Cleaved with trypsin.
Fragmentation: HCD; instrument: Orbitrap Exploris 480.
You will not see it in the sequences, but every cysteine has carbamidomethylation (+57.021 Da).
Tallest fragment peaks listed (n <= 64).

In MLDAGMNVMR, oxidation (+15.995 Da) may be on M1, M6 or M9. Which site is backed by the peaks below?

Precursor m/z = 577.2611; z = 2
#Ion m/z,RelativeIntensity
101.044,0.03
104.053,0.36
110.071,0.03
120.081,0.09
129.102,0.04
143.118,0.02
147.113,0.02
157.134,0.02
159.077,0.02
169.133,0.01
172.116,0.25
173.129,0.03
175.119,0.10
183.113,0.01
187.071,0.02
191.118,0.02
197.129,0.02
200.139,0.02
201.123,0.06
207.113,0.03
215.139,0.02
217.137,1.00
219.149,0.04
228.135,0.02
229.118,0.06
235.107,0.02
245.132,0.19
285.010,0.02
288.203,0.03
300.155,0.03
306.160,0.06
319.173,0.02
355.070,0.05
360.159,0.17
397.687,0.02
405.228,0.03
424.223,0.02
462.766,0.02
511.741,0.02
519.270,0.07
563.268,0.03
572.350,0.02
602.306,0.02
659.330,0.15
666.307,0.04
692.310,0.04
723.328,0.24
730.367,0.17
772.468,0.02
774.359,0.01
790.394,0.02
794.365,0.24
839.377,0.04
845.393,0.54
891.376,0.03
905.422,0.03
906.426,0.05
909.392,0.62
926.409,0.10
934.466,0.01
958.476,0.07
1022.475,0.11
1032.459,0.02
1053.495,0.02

The modification must be on M6, not on M9, to fit y2 at 306.160, y3 at 405.228 and y4 at 519.270. M6 fits y6 at 723.328, y7 at 794.365 and y8 at 909.392; the alternative, M1, fails to. Result: site M6, MLDAGM[Oxidation]NVMR.

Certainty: confident
Annotation: Imm-M 104.053; internal DA-CO 159.077; y1 175.119; internal DA 187.071; internal LD-CO 201.123; a2 217.137; internal LD 229.118; b2 245.132; internal LDA 300.155; y2 306.160; b3 360.159; y7²⁺ 397.687; y3 405.228; y9²⁺ 511.741; y4 519.270; y5-CH4SO 602.306; y6-CH4SO 659.330; y5 666.307; y6 723.328; y7-CH4SO 730.367; y7 794.365; y8-CH4SO 845.393; y8-H2O 891.376; y8 909.392; y9-CH4SO 958.476; y9 1022.475